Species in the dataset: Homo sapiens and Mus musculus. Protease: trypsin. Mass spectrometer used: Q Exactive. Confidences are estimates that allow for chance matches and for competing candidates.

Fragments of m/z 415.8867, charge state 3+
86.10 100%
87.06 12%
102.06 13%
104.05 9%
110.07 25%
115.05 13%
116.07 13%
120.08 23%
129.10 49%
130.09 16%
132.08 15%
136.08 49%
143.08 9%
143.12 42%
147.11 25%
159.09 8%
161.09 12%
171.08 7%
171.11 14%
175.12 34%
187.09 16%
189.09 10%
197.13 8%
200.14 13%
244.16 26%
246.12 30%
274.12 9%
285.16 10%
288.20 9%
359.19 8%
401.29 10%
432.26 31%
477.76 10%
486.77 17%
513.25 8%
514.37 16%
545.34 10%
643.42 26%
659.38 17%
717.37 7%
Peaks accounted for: y1-H2O 129.10, a2 246.12, y2 244.16, y1 147.11, y9++ 486.77, y1-NH3 130.09, imm E 102.06, y9-H2O++ 477.76, b2 274.12, imm W 159.09
Leading candidate: SWGTEKVDVPK (good, 90%)
Molecular formula: C56H88N14O18
Calculated monoisotopic mass: 1244.6401 Da
Error: -1.5 ppm
Bond coverage: 3 of 10
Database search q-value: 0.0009
Source protein: Pseudouridylate synthase 1 homolog (PUS1, Q9Y606)
Residues: 317-327
Organism: Homo sapiens
Neutral mass: 1244.638 Da
Order not shown by the fragments: S1-W2, G3-V9
Probable second peptide in the scan: GLNISAVR, 2+, precursor 415.25. Ions: b2 171.11, y1 175.12, b3 285.16, y4 432.26, y5 545.34, y6 659.38